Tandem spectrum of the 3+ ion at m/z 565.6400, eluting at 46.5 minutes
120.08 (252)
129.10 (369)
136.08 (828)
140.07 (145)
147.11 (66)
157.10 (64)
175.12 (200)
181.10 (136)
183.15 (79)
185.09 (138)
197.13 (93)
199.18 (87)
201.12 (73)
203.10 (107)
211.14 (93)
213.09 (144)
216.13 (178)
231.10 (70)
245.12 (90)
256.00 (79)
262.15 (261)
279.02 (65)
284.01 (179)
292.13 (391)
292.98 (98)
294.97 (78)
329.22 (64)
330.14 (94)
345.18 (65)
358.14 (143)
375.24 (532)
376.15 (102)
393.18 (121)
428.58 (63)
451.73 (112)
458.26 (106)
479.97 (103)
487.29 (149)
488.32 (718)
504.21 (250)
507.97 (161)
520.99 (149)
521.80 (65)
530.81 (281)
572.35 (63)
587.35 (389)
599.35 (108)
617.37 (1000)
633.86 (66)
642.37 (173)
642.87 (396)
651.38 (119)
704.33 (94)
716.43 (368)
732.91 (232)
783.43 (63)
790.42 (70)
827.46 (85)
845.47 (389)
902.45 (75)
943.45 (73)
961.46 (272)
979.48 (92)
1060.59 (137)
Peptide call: ETYQLSKEVEILSR
Match probability: 99%
Formula: C74H123N19O26 | Calculated mass: 1693.8887 Da | Taxon: Homo sapiens | Measured neutral mass: 1693.898 Da
Fragment assignments: 175.12 [y1], 262.15 [y2], 375.24 [y3], 488.32 [y4], 617.37 [y5], 716.43 [y6], 845.47 [y7], 487.29 [y8^2+], 1060.59 [y9], 530.81 [y9^2+], 587.35 [y10^2+], 651.38 [y11^2+], 732.91 [y12^2+], 783.43 [y13^2+], 231.10 [b2], 979.48 [b8], 245.12 [y2-17], 599.35 [y5-18], 827.46 [y7-18], 521.80 [y9-18^2+], 642.37 [y11-18^2+], 642.87 [y11-17^2+], 213.09 [b2-18], 376.15 [b3-18], 504.21 [b4-18], 704.33 [b6-18], 961.46 [b8-18], 203.10 [a2], 201.12 [int LS], 216.13 [int SK], 292.13 [int YQ], 329.22 [int LSK], 345.18 [int SKE], 393.18 [int TYQ], 458.26 [int LSKE], 136.08 [Imm-Y]

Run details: The sample was taken from Homo sapiens. Digestion of the proteins employed trypsin. Fragmentation type: HCD.